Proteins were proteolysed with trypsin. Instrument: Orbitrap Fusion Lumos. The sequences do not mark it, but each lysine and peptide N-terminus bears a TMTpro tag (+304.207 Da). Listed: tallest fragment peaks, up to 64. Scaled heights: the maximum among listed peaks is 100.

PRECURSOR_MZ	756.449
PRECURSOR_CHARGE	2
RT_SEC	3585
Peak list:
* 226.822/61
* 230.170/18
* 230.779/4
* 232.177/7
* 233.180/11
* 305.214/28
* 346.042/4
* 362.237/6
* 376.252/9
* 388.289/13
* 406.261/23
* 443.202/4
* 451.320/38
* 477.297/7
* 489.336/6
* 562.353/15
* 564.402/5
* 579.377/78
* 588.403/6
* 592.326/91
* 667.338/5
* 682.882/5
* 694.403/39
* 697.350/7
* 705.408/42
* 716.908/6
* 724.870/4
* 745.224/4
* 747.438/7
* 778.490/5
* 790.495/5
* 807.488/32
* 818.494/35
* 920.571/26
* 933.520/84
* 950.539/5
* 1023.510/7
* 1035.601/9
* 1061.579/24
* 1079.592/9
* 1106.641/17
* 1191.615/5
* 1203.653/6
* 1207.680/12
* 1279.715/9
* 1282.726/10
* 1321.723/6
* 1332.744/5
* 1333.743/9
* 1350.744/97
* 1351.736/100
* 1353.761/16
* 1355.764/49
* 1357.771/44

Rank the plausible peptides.
  TADILDQK | high, 99%

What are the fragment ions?
305.21 -> whole tag, 406.26 -> b(1), 451.32 -> y(1), 477.30 -> b(2), 562.35 -> y(2)-NH3, 579.38 -> y(2), 592.33 -> b(3), 694.40 -> y(3), 705.41 -> b(4), 747.44 -> p-H2O²⁺, 790.50 -> a(5), 807.49 -> y(4), 818.49 -> b(5), 920.57 -> y(5), 933.52 -> b(6), 1035.60 -> y(6), 1061.58 -> b(7), 1106.64 -> y(7)

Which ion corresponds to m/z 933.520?
mz=933.520; ion=b(6); description=the first 6 residues (TADILD), charge 1+